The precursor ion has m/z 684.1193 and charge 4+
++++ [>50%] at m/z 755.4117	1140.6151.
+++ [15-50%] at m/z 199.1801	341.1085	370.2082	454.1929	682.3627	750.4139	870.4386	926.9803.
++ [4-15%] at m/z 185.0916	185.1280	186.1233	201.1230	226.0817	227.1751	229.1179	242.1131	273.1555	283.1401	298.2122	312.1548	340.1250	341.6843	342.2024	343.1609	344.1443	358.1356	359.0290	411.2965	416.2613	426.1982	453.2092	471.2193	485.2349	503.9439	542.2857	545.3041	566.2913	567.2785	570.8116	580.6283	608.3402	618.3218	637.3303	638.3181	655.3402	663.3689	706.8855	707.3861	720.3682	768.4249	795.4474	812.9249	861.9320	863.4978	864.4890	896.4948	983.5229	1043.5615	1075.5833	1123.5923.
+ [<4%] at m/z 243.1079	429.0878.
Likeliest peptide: QNDLLALLLDDPSGKPFTLHELQR
Reliability: confident, 99%
Modifications: none
Chemical formula: C122H197N33O38
Error: -0.6 ppm
Matched intensity: 94%
Backbone bonds with an ion: 19 of 23
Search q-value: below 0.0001
Protein: Fido domain-containing protein (CT2139, Q8KAL7)
Residues: 309-332
Taxon: Chlorobaculum tepidum
Precursor neutral mass: 2732.448 Da
Residues the ladder does not order: Q1-N2, G14-K15, L22-R24
Marked peaks:
- int PS, 185.0916
- int LA, 185.1280
- int GK, 186.1233
- int LL-CO, 199.1801
- int DL-CO, 201.1230
- b2-NH3+, 226.0817
- int LL, 227.1751
- int DL, 229.1179
- int PSG, 242.1131
- b2+, 243.1079
- y4++, 273.1555
- int LLA, 298.2122
- b3-H2O+, 340.1250
- b3-NH3+, 341.1085
- y5++, 341.6843
- int DLL, 342.2024
- int NDL, 343.1609
- int LDD, 344.1443
- b3+, 358.1356
- int PSGK, 370.2082
- int LLAL, 411.2965
- y3+, 416.2613
- b4-H2O+, 453.2092
- b4-NH3+, 454.1929
- b4+, 471.2193
- y13+++, 503.9439
- y14+++, 542.2857
- y4+, 545.3041
- b5-H2O+, 566.2913
- b5-NH3+, 567.2785
- y9++, 570.8116
- y15+++, 580.6283
- y16+++, 618.3218
- b6-H2O+, 637.3303
- b6-NH3+, 638.3181
- b6+, 655.3402
- y11++, 663.3689
- y5+, 682.3627
- y12++, 706.8855
- y12++ 13C, 707.3861
- b7-H2O+, 750.4139
- y13++, 755.4117
- b7+, 768.4249
- y6+, 795.4474
- y14++, 812.9249
- y15-NH3++, 861.9320
- b8-H2O+, 863.4978
- b8-NH3+, 864.4890
- y15++, 870.4386
- y7+, 896.4948
- y16++, 926.9803
- y17++, 983.5229
- y8+, 1043.5615
- y19++, 1075.5833
- y9-NH3+, 1123.5923
- y9+, 1140.6151

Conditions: Sample: Chlorobaculum tepidum TLS. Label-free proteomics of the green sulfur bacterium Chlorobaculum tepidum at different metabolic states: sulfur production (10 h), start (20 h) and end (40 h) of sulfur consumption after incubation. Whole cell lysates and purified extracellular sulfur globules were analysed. Experimental condition: material: whole cell lysate; time: 40 hours post incubation. Protease: trypsin. Frag. method: HCD.